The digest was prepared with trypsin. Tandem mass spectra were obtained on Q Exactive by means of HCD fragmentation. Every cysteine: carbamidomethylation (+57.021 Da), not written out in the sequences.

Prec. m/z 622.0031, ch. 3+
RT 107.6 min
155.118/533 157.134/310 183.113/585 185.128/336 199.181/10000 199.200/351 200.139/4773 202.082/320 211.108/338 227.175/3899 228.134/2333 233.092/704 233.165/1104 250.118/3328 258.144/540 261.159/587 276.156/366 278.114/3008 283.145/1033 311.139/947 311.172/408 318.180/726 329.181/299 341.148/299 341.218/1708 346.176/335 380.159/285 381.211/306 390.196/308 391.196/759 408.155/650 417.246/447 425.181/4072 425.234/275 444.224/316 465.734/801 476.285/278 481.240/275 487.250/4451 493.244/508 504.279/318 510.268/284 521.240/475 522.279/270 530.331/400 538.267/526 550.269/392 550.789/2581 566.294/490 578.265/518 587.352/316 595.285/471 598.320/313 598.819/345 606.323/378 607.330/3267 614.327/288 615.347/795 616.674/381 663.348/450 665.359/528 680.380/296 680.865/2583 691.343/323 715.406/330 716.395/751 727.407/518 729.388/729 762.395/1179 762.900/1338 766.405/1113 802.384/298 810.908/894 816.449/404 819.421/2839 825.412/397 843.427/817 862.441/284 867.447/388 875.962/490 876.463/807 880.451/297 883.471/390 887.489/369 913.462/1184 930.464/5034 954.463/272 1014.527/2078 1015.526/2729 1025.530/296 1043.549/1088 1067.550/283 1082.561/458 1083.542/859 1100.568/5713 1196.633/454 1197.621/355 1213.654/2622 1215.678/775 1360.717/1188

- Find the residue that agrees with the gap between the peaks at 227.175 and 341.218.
  That is a gap of 114.043, so it matches asparagine (N) (residue mass 114.043).

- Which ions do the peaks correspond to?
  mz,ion
276.156,y(2) +EK
390.196,y(3) +N
487.250,y(4) +P
615.347,y(5) +K
729.388,y(6) +N
843.427,y(7) +N
930.464,y(8) +S
465.734,y(8) 2+
1043.549,y(9) +I
522.279,y(9) 2+
1100.568,y(10) +G
550.789,y(10) 2+
1213.654,y(11) +L
607.330,y(11) 2+
1360.717,y(12) +F
680.865,y(12) 2+
762.395,y(13) 2+ +Y
819.421,y(14) 2+ +N
875.962,y(15) 2+ +L
227.175,b(2) +LL
341.218,b(3) +N
504.279,b(4) +Y
258.144,y(2)-H2O
598.320,y(5)-NH3
825.412,y(7)-H2O
1025.530,y(9)-H2O
1082.561,y(10)-H2O
1083.542,y(10)-NH3
1196.633,y(11)-NH3
598.819,y(11)-NH3 2+
810.908,y(14)-NH3 2+
867.447,y(15)-NH3 2+
680.380,b(12)-H2O 2+
199.181,a(2)
476.285,a(4)
202.082,internal-SN
233.165,internal-FL-CO
250.118,internal-NY-CO
261.159,internal-FL
278.114,internal-NY
283.145,internal-YF-CO
311.139,internal-YF
318.180,internal-FLG
341.148,internal-PNE
391.196,internal-LNY
425.181,internal-NYF
538.267,internal-LNYF
762.900,y(13) 2+ 13C
876.463,y(15) 2+ 13C

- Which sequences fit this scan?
  LLNYFLGISNNKPNEK
Estimated confidence: 0.99
Could also be: none in contention
Probably co-isolated: NITFTVNAFSK, 2+, precursor 621.33. Ions: b(2) 228.134, b(3) 329.181, y(3) 381.211, y(5) 566.294, y(6) 665.359, y(7) 766.405, y(9) 1014.527